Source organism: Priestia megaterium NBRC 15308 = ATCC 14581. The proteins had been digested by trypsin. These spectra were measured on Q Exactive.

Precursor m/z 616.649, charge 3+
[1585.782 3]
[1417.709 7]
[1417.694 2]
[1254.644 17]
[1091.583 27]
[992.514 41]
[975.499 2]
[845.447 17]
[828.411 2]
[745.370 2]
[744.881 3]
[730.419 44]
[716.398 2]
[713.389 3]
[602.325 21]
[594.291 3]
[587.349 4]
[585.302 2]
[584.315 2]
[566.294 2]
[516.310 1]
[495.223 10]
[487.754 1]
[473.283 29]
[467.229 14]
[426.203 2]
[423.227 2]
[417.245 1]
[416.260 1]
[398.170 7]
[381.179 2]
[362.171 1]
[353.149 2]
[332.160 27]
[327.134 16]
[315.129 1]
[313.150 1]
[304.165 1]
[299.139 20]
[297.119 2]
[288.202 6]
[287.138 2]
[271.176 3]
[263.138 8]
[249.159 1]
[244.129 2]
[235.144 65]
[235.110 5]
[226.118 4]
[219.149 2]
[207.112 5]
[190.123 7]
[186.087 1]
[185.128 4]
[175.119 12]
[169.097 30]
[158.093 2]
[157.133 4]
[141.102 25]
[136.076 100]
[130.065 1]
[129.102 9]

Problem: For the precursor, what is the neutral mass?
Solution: 1846.925 Da; that is (m/z − 1.00728) times 3.

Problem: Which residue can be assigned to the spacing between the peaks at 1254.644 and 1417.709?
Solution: Delta = 163.065; match: tyrosine (Y) (residue mass 163.063).

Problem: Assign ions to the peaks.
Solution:
175.119 → y1 +R
288.202 → y2 +L
416.260 → y3 +Q
473.283 → y4 +G
602.325 → y5 +E
730.419 → y6 +K
845.447 → y7 +D
423.227 → y7^2
992.514 → y8 +F
1091.583 → y9 +V
1254.644 → y10 +Y
1417.709 → y11 +Y
744.881 → y12^2 +A
263.138 → b2 +YV
594.291 → b5 +PAY
158.093 → y1-17
271.176 → y2-17
584.315 → y5-18
585.302 → y5-17
713.389 → y6-17
487.754 → y8-18^2
235.144 → a2
566.294 → a5
141.102 → internal-PA-28
169.097 → internal-PA
186.087 → internal-GQ
244.129 → internal-DK
297.119 → internal-EGQ-18
299.139 → internal-YY-28
315.129 → internal-EGQ
327.134 → internal-YY
332.160 → internal-PAY
362.171 → internal-VFD
398.170 → internal-AYY
426.203 → internal-YYV
495.223 → internal-PAYY
136.076 → immonium Y

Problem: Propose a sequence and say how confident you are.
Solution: YVPAYYVFDKEGQLR
Est. probability: 99%
Alternative assignments: none